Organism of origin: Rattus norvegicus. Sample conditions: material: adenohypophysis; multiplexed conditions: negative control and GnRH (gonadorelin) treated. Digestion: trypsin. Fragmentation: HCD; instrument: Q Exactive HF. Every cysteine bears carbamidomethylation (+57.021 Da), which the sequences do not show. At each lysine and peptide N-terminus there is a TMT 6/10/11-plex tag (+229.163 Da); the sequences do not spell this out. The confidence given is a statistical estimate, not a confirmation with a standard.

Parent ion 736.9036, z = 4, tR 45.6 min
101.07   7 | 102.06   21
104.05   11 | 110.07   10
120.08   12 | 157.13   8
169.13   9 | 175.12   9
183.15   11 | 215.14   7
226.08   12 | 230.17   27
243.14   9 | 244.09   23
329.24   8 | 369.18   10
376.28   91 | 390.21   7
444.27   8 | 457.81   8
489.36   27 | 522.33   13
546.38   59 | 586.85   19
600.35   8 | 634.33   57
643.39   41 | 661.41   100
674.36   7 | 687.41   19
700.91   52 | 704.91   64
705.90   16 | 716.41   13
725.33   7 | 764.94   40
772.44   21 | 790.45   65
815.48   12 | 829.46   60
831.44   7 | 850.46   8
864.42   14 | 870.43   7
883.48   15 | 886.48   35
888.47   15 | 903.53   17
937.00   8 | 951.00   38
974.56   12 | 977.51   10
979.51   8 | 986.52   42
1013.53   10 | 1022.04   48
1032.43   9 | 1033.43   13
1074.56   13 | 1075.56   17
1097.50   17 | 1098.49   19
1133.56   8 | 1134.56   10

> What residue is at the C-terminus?
Lysine, i.e. K.

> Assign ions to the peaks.
y1 at 376.28, y2 at 489.36, y3 at 546.38, b1 at 329.24, b2 at 444.27, b4^2+ at 457.81, b5^2+ at 522.33, b6^2+ at 586.85, b7^2+ at 643.39, b8^2+ at 700.91, b9^2+ at 764.94, b10^2+ at 829.46, b11^2+ at 886.48, b12^2+ at 951.00, b13^2+ at 986.52, b14^2+ at 1022.04, y5-NH3 at 772.44, b13-H2O^2+ at 977.51, b14-NH3^2+ at 1013.53, internal IE-CO at 215.14, internal IE at 243.14, internal DQ at 244.09, immonium Q at 101.07, immonium E at 102.06, cleaved tag at 230.17

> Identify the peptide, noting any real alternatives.
  VDKIEELDQENEAALENGIK (0.90)